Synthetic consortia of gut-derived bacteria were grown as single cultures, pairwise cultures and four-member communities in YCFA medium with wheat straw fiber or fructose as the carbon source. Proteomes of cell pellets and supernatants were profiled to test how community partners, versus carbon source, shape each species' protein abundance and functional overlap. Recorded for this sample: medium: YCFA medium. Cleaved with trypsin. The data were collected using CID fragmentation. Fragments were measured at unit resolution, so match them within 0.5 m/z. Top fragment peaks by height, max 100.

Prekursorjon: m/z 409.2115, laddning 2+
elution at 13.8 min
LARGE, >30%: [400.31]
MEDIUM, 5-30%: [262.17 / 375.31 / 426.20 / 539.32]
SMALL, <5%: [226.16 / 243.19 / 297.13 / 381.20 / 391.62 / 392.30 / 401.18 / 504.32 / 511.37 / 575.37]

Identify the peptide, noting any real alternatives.
QNAEISR
Reliability: very high
Other contenders: n/a

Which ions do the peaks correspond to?
226.16 b2-17, 243.19 b2, 262.17 y2, 297.13 b3-17, 375.31 y3, 400.31 p-18^2, 426.20 b4-17, 504.32 y4, 539.32 b5-17, 575.37 y5

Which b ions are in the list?
b2.

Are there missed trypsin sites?
Missed cleavages: none.

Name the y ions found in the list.
y2, y3, y4 and y5.